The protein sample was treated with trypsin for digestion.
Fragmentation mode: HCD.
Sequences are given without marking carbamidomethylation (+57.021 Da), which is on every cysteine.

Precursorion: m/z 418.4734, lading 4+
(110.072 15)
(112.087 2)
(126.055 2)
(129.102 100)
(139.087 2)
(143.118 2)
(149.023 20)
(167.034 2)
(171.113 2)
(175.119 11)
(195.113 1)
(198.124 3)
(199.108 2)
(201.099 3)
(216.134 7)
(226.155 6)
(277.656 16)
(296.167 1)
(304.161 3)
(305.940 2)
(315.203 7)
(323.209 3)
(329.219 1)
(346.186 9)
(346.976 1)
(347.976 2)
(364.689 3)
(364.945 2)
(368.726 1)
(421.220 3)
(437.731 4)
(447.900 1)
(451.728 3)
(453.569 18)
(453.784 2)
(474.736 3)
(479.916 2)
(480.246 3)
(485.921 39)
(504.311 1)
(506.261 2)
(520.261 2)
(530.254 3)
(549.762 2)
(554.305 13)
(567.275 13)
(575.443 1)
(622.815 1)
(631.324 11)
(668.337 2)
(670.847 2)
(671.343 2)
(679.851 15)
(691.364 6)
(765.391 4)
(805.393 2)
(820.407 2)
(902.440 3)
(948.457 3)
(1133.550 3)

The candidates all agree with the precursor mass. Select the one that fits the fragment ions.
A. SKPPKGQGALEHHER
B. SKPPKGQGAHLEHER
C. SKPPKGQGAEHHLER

C, that is, SKPPKGQGAEHHLER. Totals of matched b and y ions: 13 for A, 13 for B and 17 for C.

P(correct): 0.98
Fragment assignments: 175.119: y1 | 304.161: y2 | 554.305: y4 | 277.656: y4++ | 691.364: y5 | 346.186: y5++ | 820.407: y6 | 948.457: y8 | 474.736: y8++ | 1133.550: y10 | 567.275: y10++ | 631.324: y11++ | 421.220: y11+++ | 679.851: y12++ | 453.569: y12+++ | 485.921: y13+++ | 364.689: y13++++ | 216.134: b2 | 530.254: y9-NH3++ | 622.815: y11-NH3++ | 670.847: y12-H2O++ | 671.343: y12-NH3++ | 198.124: b2-H2O | 199.108: b2-NH3 | 195.113: internal PP | 226.155: internal KP | 323.209: internal KPP | 110.072: imm H | 112.087: imm R-NH3